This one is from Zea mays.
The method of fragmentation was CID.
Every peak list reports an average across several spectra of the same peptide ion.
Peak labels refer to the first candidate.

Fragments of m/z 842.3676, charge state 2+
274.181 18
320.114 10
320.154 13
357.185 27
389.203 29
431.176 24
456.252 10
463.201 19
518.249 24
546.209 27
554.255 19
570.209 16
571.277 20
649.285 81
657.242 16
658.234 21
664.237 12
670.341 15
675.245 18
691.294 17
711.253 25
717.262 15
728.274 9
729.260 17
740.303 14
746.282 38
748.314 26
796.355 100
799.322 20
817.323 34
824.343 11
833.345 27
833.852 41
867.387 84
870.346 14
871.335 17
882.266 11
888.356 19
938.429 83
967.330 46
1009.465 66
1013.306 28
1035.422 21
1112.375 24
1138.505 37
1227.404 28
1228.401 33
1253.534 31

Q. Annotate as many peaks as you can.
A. y2 at 274.181; y3 at 389.203; y4 at 518.249; y5 at 649.285; y6 at 796.355; y7 at 867.387; y8 at 938.429; y9 at 1009.465; y10 at 1138.505; y11 at 1253.534; y12^2 at 691.294; y13^2 at 748.314; b4 at 431.176; b5 at 546.209; b6 at 675.245; b7 at 746.282; b8 at 817.323; b9 at 888.356; b10 at 1035.422; b6-18 at 657.242; b6-17 at 658.234; b7-18 at 728.274; b7-17 at 729.260; b8-18 at 799.322; b9-18 at 870.346; b9-17 at 871.335; prec-18^2 at 833.345; prec-17^2 at 833.852

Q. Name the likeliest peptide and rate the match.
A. TSNQDEAAAFMEDVR (very strong)